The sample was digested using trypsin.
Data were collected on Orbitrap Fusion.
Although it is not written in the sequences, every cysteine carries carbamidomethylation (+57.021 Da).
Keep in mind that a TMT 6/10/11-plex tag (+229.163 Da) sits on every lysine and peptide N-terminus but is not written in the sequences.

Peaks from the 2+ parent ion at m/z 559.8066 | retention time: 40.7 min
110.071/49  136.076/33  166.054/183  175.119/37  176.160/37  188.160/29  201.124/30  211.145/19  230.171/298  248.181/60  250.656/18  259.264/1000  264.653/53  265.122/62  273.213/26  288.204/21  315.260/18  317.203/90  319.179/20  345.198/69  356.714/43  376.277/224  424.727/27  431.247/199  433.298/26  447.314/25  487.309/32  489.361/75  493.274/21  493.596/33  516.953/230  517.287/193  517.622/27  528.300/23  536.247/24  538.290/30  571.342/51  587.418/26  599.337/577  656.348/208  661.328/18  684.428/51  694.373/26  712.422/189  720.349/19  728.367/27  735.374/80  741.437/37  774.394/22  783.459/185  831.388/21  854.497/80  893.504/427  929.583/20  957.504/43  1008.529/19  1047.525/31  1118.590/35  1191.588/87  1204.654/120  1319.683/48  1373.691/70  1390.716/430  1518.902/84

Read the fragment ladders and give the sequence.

Neutral precursor mass: 1117.599 Da, from m/z 559.8066 at charge 2+.

b series | from N-terminus | start H+ (1.007):
b1 317.203: +316.196 = S with the terminal +229.16
b2 431.247: +114.044 = N
b3 528.300: +97.053 = P
b4 599.337: +71.037 = A
b5 712.422: +113.085 = L/I
b6 783.459: +71.037 = A
b7 854.497: +71.038 = A
What remains between the final b ion and the whole peptide (MH+, less water)? 246.10 = possibly M(+15.99) + V (order not shown)

That gives SNPALAA[246.10]; these steps do not settle the rest. L is written for L/I.

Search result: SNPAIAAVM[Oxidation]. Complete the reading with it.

Gap 246.10 -> VM[Oxidation] (246.104)
Total: 1117.600 Da calculated, 1117.599 Da from the precursor.

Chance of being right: 0.99
Fragment assignments:
166.05	y1
265.12	y2
317.20	b1
431.25	b2
528.30	b3
599.34	b4
712.42	b5
783.46	b6
854.50	b7
201.12	y2-CH4SO
571.34	a4
684.43	a5
230.17	cleaved tag